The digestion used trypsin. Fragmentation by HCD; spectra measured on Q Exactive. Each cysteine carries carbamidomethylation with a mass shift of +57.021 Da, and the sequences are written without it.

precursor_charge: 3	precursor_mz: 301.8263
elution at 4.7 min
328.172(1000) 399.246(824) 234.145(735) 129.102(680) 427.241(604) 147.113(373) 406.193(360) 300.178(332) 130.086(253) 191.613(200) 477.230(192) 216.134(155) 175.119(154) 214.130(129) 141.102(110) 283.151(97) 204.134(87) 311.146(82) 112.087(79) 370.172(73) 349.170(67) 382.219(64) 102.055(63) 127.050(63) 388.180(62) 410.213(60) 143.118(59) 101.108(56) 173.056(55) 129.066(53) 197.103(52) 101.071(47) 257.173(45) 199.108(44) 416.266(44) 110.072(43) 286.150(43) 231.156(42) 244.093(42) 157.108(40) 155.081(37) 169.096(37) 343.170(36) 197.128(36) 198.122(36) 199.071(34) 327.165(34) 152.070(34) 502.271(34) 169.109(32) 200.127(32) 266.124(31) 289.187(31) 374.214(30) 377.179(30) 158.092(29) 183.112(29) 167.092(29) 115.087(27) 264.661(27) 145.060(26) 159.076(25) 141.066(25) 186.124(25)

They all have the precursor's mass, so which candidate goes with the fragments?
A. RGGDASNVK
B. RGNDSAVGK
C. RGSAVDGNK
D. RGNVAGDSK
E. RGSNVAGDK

Answer: D
How many b and y ions does each candidate match? 2 for A, 4 for B, 2 for C, 8 for D and 2 for E.

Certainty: 0.99
Peak assignments:
- AG-CO internal, 101.071
- Imm-K, 101.108
- Imm-R-NH3, 112.087
- AG internal, 129.066
- y1-H2O+, 129.102
- y1-NH3+, 130.086
- GD-CO internal, 145.060
- y1+, 147.113
- GD internal, 173.056
- b2-NH3+, 197.103
- b2+, 214.130
- y2-H2O+, 216.134
- y2+, 234.145
- AGD internal, 244.093
- a3+, 300.178
- b3-NH3+, 311.146
- b3+, 328.172
- y3+, 349.170
- y4-H2O+, 388.180
- a4+, 399.246
- y4+, 406.193
- b4-NH3+, 410.213
- b4+, 427.241
- y5+, 477.230